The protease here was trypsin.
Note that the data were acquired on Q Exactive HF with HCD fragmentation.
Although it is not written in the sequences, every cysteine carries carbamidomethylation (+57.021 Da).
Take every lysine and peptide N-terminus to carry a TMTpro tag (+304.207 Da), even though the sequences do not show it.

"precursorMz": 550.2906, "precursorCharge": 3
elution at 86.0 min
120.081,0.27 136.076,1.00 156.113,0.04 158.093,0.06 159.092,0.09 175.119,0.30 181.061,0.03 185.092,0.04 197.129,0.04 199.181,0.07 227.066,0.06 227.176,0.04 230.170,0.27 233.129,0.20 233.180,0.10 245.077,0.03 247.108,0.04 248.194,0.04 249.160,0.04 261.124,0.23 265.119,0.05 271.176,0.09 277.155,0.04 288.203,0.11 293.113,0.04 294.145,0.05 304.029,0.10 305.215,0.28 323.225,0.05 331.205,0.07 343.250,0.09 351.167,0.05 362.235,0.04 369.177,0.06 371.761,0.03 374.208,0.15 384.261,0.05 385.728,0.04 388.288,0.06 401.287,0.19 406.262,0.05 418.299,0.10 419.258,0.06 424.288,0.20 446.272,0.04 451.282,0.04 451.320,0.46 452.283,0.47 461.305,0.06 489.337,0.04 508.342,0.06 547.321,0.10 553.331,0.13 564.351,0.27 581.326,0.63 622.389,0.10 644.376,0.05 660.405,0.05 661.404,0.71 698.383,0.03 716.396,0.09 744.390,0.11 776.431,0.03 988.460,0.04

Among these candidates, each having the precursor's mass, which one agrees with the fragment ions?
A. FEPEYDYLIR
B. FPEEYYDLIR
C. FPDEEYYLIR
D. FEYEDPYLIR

D fits best. Matched b and y ions stand at 6 for A, 4 for B, 5 for C and 11 for D.

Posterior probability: 0.99
Assignments: 136.076: Y immonium; 661.404: y5; 581.326: b2; 452.283: b1; 175.119: y1; 305.215: tag ion; 120.081: F immonium; 564.351: y4; 261.124: int(PY); 233.129: int(PY-CO); 424.288: a1; 401.287: y3; 374.208: int(PYL); 553.331: a2; 744.390: b3; 288.203: y2; 547.321: y4-NH3; 271.176: y2-NH3; 716.396: a3; 199.181: int(LI-CO); 331.205: y5^2+; 227.066: int(ED-H2O); 158.093: y1-NH3; 265.119: int(EY-CO); 644.376: y5-NH3; 384.261: y3-NH3; 227.176: int(LI); 293.113: int(EY); 988.460: b5; 277.155: int(YL); 249.160: int(YL-CO); 776.431: y6; 245.077: int(ED)